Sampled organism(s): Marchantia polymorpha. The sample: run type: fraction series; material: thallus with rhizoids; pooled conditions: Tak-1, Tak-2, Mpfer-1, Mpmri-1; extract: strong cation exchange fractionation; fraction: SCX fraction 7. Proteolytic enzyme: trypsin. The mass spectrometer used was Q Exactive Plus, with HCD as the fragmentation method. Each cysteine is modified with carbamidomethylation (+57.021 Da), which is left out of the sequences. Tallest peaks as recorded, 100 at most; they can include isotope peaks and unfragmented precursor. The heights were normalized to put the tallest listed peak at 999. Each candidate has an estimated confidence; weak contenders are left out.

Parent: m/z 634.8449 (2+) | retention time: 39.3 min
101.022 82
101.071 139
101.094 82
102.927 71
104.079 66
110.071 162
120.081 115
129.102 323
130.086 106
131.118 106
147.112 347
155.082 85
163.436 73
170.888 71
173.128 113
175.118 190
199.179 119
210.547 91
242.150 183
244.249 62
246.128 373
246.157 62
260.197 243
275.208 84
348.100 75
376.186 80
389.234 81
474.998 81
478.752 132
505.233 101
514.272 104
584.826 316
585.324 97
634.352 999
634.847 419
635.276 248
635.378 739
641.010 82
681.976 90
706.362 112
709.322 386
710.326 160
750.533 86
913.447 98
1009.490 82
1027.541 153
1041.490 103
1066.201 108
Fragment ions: imm. Q at 101.07, imm. H at 110.07, y1-H2O at 129.10, y1-NH3 at 130.09, y1 at 147.11, b2 at 242.15, y2 at 260.20, y3 at 389.23, y8++ at 478.75, y9++ at 514.27, p++ at 634.85, y6 at 706.36, b9 at 1009.49, y9 at 1027.54
Sequence: IQAHLTSEELK
Probability: 99%
Chemical formula: C55H93N15O19
Share of listed intensity explained: 31%
Backbone bonds with an ion: 6 of 10
Precursor neutral mass: 1267.675 Da
Order taken from the database: I1-Q2, H4-L5, T6-E8